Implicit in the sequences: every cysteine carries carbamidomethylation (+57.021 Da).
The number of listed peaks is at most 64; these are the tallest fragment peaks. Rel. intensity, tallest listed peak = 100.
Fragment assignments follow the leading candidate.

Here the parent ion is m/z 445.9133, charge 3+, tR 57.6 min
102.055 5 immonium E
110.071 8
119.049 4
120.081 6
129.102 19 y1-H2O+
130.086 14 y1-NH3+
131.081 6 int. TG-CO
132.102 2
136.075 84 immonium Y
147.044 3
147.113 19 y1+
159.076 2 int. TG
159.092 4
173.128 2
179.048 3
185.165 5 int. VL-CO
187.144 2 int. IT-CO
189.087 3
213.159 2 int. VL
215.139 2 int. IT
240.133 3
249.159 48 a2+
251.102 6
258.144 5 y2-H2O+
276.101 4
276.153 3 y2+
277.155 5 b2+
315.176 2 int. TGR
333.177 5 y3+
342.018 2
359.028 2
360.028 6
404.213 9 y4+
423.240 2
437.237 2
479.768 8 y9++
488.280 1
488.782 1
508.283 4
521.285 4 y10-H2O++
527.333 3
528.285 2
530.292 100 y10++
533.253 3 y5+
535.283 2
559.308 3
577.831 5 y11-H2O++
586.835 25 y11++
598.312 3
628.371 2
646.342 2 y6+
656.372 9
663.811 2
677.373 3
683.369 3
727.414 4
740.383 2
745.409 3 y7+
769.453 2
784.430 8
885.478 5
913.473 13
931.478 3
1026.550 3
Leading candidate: YITGRVLEAGEK (0.99)
Modifications: none
Precursor error: -1.0 ppm
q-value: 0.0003
Observed mass: 1334.718 Da
Residues the ladder does not order: G4-R5

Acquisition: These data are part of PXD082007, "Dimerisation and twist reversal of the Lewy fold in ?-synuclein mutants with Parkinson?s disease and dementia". The specimen is from Homo sapiens. Sample conditions: material: brain; extract: sarkosyl-insoluble fraction; method: label-free LC-MS/MS, Q Exactive Plus. Proteins were subjected to digestion with trypsin. How were the ions fragmented? By HCD.